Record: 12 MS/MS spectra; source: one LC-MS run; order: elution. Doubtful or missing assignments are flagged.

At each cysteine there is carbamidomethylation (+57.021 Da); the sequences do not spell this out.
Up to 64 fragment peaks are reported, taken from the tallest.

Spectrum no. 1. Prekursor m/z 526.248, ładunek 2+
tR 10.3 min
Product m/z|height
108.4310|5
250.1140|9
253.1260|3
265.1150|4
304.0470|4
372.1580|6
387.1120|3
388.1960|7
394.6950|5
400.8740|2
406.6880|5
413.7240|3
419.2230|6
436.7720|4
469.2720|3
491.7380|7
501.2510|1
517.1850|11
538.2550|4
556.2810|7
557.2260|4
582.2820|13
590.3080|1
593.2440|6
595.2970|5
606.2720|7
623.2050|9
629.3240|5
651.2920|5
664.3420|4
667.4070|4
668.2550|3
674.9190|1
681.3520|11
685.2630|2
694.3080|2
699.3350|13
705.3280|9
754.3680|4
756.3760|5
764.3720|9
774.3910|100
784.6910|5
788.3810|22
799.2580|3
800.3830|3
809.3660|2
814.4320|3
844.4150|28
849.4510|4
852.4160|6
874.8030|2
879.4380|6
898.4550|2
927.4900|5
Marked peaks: none
Candidate: none found

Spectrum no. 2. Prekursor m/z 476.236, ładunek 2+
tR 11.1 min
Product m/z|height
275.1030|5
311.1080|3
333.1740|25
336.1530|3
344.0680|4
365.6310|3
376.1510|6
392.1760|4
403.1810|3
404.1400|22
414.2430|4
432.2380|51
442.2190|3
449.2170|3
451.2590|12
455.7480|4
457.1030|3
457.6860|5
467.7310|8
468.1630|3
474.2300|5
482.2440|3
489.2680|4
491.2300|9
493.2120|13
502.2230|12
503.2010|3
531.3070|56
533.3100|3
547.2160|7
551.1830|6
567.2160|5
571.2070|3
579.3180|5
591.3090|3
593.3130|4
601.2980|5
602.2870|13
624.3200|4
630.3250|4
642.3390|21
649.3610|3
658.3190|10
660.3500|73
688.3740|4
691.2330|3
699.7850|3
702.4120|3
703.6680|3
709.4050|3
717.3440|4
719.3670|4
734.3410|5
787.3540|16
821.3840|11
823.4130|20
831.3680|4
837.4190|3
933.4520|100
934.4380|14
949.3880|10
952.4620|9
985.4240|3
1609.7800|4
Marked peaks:
m/z 275.10: b2-17
m/z 333.17: y3
m/z 392.18: int YEV
m/z 404.14: b3-17
m/z 432.24: y4
m/z 502.22: b4-18
m/z 531.31: y5
m/z 601.30: b5-18
m/z 642.34: y6-18
m/z 658.32: b6-18
m/z 660.35: y6
m/z 787.35: b7-18
m/z 823.41: y7
Candidate: QYEVVGEK
Posterior probability: 98%
Modified residues: none
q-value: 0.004
From protein: Peptidase M24 domain-containing protein (PDIGIT_LOCUS8047, A0A9W4XVT3)
Residues: 393-400

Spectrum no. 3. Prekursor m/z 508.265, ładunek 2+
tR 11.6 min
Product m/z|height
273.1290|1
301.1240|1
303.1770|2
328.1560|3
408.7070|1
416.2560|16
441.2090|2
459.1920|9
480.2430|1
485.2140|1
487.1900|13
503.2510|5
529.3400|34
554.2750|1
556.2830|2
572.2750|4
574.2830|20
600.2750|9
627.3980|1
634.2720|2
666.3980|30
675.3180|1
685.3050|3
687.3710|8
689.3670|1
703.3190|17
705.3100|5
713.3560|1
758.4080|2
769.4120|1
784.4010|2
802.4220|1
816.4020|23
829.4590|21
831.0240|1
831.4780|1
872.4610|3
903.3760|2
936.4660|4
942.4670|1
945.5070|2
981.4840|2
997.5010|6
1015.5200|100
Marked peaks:
m/z 303.18: y3
m/z 416.26: y4
m/z 459.19: a4
m/z 487.19: b4
m/z 529.34: y5
m/z 572.28: a5
m/z 600.28: b5
m/z 666.40: y6
m/z 713.36: b6
m/z 784.40: b7
m/z 829.46: y7
m/z 1015.52: precursor
Candidate: GEYHIIAGR
Posterior probability: 95%
Modified residues: none
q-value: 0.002
From protein: Uncharacterized protein (PDIGIT_LOCUS8140, A0A9W4UG25)
Residues: 95-103
Likely co-fragmented peptide: AANAIAAAADR, charge 2, m/z 507.77; its peaks: b4 328.16, y5 503.25, y7 687.37, y8 758.41

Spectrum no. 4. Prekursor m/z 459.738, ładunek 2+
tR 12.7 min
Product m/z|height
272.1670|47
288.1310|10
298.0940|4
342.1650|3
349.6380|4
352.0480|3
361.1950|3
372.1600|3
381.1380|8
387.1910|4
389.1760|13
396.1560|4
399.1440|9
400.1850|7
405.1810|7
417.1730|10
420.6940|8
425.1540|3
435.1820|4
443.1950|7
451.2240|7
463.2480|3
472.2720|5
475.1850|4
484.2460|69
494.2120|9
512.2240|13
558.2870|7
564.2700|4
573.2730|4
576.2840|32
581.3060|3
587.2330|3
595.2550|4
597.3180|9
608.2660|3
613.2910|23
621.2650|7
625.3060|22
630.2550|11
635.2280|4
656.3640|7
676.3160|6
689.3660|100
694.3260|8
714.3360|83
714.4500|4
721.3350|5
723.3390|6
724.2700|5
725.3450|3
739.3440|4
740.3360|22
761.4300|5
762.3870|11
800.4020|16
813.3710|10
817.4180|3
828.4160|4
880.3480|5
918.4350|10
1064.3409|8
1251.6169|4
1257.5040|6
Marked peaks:
m/z 361.20: y2
m/z 451.22: precursor-17^2
m/z 558.29: b5
m/z 576.28: y4
m/z 689.37: y5
m/z 800.40: y6-17
m/z 817.42: y6
Candidate: TQINTWR
Posterior probability: 50%
Lower-ranked matches: none of these (confidence 50%)

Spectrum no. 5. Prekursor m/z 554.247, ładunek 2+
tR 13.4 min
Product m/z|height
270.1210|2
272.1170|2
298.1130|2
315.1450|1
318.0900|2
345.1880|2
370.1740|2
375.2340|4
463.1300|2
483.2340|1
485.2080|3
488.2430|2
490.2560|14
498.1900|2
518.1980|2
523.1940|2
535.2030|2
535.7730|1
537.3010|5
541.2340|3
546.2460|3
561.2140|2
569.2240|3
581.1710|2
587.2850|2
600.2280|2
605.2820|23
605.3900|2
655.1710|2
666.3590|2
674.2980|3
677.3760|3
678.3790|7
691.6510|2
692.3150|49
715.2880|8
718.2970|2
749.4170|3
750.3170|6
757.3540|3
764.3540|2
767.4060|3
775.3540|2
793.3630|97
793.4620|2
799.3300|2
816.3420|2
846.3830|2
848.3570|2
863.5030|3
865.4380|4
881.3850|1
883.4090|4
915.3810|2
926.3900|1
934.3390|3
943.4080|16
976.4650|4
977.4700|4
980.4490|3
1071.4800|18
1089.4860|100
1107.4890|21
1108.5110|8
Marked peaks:
m/z 298.11: b2-17
m/z 315.15: b2
m/z 318.09: int SDD
m/z 375.23: y3
m/z 485.21: b4-18
m/z 490.26: y4
m/z 587.29: y5-18
m/z 600.23: b5-18
m/z 605.28: y5
m/z 674.30: y6-18
m/z 692.32: y6
m/z 775.35: y7-18
m/z 793.36: y7
m/z 915.38: b8-18
Candidate: QWTSDDVTR
Posterior probability: 90%
Modified residues: none
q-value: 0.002
From protein: SPX domain-containing protein (PDIGIT_LOCUS4102, A0A9W4U7U1)
Residues: 44-52

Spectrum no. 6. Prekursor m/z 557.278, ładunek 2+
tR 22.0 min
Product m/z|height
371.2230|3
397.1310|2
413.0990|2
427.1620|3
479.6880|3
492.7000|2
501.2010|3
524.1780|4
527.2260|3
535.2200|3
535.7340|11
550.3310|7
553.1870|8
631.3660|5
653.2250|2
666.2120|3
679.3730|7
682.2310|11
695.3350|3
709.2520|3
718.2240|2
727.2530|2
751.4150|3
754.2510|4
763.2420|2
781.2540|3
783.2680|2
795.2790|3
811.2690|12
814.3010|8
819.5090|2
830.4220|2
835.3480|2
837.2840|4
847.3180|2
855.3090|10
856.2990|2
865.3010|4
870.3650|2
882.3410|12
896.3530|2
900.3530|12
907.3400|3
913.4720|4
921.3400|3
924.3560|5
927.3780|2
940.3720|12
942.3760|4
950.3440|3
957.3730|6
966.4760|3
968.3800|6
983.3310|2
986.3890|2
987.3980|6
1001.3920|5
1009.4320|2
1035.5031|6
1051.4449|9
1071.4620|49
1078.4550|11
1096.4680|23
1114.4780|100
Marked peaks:
m/z 550.33: y4
m/z 679.37: y5
m/z 913.47: y7
Candidate: EAYAEVIYR
Posterior probability: 50%
Lower-ranked matches: none of these (confidence 50%)

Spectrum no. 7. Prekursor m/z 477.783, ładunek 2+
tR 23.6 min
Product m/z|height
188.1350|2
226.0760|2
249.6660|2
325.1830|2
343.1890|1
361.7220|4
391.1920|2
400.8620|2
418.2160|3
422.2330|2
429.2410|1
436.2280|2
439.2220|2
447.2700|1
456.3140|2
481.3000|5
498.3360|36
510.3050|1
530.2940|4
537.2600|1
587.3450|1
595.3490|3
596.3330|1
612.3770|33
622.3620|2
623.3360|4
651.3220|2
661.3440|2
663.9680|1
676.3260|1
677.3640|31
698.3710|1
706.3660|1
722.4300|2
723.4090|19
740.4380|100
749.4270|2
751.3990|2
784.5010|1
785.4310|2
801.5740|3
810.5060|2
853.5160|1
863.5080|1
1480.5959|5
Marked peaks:
m/z 325.18: b3-18
m/z 439.22: b4-18
m/z 498.34: y4
m/z 537.26: b5-17
m/z 595.35: y5-17
m/z 612.38: y5
m/z 723.41: y6-17
m/z 740.44: y6
m/z 853.52: y7
Candidate: TLQNPLLR
Posterior probability: 95%
Modified residues: none
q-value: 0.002
From protein: J domain-containing protein (PDIGIT_LOCUS5128, A0A9W4UAI9)
Residues: 122-129

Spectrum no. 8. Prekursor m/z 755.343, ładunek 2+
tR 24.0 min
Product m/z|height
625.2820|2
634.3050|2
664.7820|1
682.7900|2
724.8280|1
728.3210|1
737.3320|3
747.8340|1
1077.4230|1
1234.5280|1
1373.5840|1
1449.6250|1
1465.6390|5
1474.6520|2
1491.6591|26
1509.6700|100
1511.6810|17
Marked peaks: none
Candidate: unknown

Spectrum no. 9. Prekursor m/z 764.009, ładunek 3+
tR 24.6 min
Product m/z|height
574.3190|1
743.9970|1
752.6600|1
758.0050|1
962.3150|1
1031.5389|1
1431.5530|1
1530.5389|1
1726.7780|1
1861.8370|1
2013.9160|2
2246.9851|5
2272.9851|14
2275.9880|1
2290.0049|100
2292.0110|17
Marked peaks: none
Candidate: unassigned

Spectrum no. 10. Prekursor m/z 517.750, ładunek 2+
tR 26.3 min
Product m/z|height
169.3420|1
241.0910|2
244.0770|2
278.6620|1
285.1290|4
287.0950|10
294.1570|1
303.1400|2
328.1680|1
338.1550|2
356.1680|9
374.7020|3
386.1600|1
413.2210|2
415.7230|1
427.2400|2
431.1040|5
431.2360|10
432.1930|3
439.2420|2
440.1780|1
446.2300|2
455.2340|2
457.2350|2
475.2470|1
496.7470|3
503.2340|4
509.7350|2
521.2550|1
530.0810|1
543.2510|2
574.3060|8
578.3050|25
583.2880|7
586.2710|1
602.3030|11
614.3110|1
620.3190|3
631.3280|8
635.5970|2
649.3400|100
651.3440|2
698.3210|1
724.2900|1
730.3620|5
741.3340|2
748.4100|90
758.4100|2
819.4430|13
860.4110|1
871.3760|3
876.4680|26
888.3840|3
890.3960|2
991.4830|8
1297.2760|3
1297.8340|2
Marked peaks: none
Candidate: no reliable match

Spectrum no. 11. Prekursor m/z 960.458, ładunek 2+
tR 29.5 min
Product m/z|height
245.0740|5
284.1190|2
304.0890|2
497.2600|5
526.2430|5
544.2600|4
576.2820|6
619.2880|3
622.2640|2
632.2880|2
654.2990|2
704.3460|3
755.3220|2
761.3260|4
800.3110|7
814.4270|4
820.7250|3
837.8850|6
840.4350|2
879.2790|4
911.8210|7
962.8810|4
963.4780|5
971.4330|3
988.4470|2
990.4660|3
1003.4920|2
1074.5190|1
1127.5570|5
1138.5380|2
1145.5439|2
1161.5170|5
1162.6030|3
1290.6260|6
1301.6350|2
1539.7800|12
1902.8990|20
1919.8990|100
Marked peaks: none
Candidate: no peptide assigned

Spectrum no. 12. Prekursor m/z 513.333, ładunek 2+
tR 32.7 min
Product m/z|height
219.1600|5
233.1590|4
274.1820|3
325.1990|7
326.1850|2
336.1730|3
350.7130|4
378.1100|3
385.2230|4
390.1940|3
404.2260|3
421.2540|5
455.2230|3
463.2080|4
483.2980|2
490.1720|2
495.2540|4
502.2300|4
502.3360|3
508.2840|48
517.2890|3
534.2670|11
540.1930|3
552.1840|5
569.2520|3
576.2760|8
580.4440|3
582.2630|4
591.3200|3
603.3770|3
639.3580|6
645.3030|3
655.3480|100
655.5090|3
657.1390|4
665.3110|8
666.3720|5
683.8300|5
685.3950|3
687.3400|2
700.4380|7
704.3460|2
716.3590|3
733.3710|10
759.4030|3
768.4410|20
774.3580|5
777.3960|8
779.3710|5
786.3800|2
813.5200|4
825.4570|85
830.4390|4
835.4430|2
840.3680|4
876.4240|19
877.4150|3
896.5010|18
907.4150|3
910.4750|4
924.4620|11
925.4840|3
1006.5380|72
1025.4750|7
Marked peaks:
m/z 502.34: y4
m/z 603.38: y5
m/z 700.44: y6
m/z 813.52: y7
Candidate: LVLPTTIIR
Posterior probability: 60%
Lower-ranked matches: none of these (confidence 40%)
Likely co-fragmented peptide: QAGLFSFVR, charge 2, m/z 512.78; its peaks: y3 421.25, y4 508.28, y6 768.44, y7 825.46, y8 896.50

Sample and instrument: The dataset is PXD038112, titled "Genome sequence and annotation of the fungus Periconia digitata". Sample organism: Periconia digitata. Mycelium ground in liquid nitrogen, sequential Tris/NaCl/urea/guanidine extraction, reduction, alkylation, trypsin digestion, C18 cleanup; nanoUHPLC timsTOF Pro PASEF DDA, Aurora C18 column, 57 min gradient. Experimental condition: strain: Y3 (CNCM I-4278); material: mycelium. The peptides result from digestion with trypsin. Recorded on timsTOF Pro.